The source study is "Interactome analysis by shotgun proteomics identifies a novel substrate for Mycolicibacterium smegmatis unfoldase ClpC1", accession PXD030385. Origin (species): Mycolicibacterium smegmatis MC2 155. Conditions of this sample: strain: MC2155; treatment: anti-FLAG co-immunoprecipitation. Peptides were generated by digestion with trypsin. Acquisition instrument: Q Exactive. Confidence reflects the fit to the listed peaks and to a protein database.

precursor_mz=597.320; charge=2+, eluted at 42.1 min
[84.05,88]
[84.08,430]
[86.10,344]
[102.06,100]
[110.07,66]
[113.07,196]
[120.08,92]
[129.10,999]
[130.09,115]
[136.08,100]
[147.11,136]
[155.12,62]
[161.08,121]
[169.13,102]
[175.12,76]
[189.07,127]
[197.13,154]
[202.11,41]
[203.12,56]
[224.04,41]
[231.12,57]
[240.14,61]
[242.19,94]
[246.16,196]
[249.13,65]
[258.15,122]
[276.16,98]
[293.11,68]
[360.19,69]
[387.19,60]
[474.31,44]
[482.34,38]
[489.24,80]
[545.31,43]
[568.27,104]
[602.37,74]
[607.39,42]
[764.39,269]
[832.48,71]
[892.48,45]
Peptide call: GMLKPVYEEK
P(correct): 99%
Mods: none
Formula: C54H88N12O16S
Monoisotopic mass: 1192.6162 Da
Bonds covered: 6 of 9
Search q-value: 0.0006
Protein match: Translation initiation factor IF-2 (infB, I7FJV9)
Taxon: Mycolicibacterium smegmatis
Precursor neutral mass: 1192.625 Da
Peak assignments:
129.10 → y1-H2O
84.08 → K-NH3 immonium
86.10 → L/I immonium
764.39 → y6
147.11 → y1
189.07 → b2
258.15 → y2-H2O
161.08 → a2
130.09 → y1-NH3
568.27 → y4
102.06 → E immonium
136.08 → Y immonium
276.16 → y2
84.05 → E-H2O immonium
489.24 → int. PVYE
360.19 → int. PVY
387.19 → y3-H2O
892.48 → y7